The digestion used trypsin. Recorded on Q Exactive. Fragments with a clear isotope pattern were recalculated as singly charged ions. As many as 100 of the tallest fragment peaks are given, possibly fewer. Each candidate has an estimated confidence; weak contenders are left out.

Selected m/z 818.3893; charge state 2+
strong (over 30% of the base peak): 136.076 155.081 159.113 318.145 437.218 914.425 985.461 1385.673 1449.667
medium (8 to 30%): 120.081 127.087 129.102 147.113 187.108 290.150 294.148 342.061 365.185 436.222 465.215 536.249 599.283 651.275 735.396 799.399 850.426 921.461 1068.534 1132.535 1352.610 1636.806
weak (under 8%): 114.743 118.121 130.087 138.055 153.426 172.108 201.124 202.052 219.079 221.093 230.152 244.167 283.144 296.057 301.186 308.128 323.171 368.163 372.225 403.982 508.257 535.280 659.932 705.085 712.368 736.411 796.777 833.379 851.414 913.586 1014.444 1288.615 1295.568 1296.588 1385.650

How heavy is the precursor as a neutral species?
1634.764 Da. Working: subtract the proton mass 1.00728 from the m/z, then multiply by 2.

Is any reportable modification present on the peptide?
Yes, modified as follows: oxidation on M14.

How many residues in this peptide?
15 residues.

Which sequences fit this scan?
SVPGYFADSLYAAM[Oxidation]K (0.99)

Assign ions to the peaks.
y13+ at 1449.667, internal-PG at 155.081, internal-PGY at 318.145, Y immonium at 136.076, a2+ at 159.113, y9+ at 985.461, y13-CH4SO+ at 1385.673, y8+ at 914.425, y10-CH4SO+ at 1068.534, y9-CH4SO+ at 921.461, y7+ at 799.399, y4+ at 436.222, y10+ at 1132.535, y2+ at 294.148, internal-PGYF at 465.215, internal-PGYFAD at 651.275, y5+ at 599.283, y1+ at 147.113, internal-PG-CO at 127.087, y1-H2O+ at 129.102, internal-PGYFA at 536.249, y12+ at 1352.610, y3+ at 365.185, b2+ at 187.108, y8-CH4SO+ at 850.426, F immonium at 120.081, y3-CH4SO+ at 301.186, y4-CH4SO+ at 372.225, y12-CH4SO+ at 1288.615, y6+ at 712.368, internal-SL at 201.124, internal-GYF at 368.163, internal-AM[Oxidation] at 219.079, y1-NH3+ at 130.087, b4-H2O+ at 323.171, internal-GY at 221.093

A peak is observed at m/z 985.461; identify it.
The peak at m/z 985.461 comes from y9+, that is, the last 9 residues (ADSLYAAMK), charge 1+.

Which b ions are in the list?
b2.